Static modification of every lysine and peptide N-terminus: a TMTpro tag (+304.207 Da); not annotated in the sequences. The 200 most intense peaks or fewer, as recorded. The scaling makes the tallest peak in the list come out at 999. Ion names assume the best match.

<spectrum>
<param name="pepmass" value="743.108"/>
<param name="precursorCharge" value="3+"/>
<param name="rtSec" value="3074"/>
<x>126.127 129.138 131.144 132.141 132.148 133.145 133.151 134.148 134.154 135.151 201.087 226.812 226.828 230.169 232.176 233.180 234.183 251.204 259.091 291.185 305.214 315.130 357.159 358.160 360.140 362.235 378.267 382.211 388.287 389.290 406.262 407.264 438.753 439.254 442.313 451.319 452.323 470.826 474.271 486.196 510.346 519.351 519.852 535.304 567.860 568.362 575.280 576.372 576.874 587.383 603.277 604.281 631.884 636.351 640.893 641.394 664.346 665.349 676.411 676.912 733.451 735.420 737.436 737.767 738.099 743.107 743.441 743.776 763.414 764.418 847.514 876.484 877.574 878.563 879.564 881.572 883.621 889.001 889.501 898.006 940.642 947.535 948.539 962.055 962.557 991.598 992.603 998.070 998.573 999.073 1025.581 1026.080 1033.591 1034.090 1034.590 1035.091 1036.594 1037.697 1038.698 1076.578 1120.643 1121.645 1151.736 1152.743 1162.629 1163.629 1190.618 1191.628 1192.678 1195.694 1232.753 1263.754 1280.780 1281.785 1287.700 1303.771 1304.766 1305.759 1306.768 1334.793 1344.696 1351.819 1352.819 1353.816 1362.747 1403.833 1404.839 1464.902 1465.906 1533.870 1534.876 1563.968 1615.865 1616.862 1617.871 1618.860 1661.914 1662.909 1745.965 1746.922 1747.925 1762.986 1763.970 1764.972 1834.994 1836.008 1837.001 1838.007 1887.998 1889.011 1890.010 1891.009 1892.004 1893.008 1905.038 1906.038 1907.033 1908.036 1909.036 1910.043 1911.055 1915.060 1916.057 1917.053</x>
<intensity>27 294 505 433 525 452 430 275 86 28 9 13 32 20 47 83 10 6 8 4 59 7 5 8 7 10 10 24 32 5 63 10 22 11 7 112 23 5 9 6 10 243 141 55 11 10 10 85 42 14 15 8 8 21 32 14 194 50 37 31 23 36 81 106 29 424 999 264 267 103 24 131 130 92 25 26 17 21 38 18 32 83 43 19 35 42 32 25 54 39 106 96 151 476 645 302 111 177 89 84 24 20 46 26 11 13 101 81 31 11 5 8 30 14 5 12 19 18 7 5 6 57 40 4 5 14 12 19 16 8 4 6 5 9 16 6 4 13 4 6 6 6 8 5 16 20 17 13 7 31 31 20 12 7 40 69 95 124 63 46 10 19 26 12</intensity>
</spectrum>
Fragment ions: y1+ +K = 451.32, y2+ +K = 883.62, y2++ = 442.31, y3+ +G = 940.64, y3++ = 470.83, y4+ +P = 1037.70, y4++ = 519.35, y5+ +N = 1151.74, y5++ = 576.37, y6+ +E = 1280.78, y6++ = 640.89, y7+ +A = 1351.82, y7++ = 676.41, y8+ +I = 1464.90, y9+ +V = 1563.97, b1+ +T = 406.26, b2+ +E = 535.30, b3+ +E = 664.35, b4+ +V = 763.41, b6+ +IA = 947.54, b7+ +E = 1076.58, b8+ +N = 1190.62, b10+ +PG = 1344.70, b11++ +K = 889.00, y5-NH3++ = 567.86, y6-NH3+ = 1263.75, y6-H2O++ = 631.88, y7-NH3+ = 1334.79, a1+ = 378.27, a3+ = 636.35, a4+ = 735.42, a8+ = 1162.63, prec-NH3+++ = 737.44, prec+++ = 743.11, AE internal = 201.09, EE internal = 259.09, AEN internal = 315.13, EEV internal = 358.16, PGK internal = 587.38, whole tag = 305.21, reporter ion = 126.13, reporter ion = 129.14, reporter ion = 131.14, reporter ion = 132.14, reporter ion = 132.15, reporter ion = 133.15, reporter ion = 133.15, reporter ion = 134.15, reporter ion = 134.15, reporter ion = 135.15, b1+ isotope = 407.26, y1+ isotope = 452.32, y4++ isotope = 519.85, y5-NH3++ isotope = 568.36, y5++ isotope = 576.87, y6++ isotope = 641.39, b3+ isotope = 665.35, y7++ isotope = 676.91, prec-NH3+++ isotope = 737.77, prec-NH3+++ 2nd isotope = 738.10, prec+++ isotope = 743.44, prec+++ 2nd isotope = 743.78, b4+ isotope = 764.42, b11++ isotope = 889.50, b6+ isotope = 948.54, y4+ isotope = 1038.70, y5+ isotope = 1152.74, a8+ isotope = 1163.63, b8+ isotope = 1191.63, y6+ isotope = 1281.79, y7+ isotope = 1352.82, y7+ 2nd isotope = 1353.82, y8+ isotope = 1465.91
Peptide: TEEVIAENPGKK
Confidence in the match: 99%
Formula: C80[13C]21H170N18[15N]6O30
Share of listed intensity explained: 66%
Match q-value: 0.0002
Measured neutral mass: 2226.302 Da
Order not shown by the fragments: none

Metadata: Digestion of the proteins employed trypsin. The data come from Orbitrap Fusion Lumos.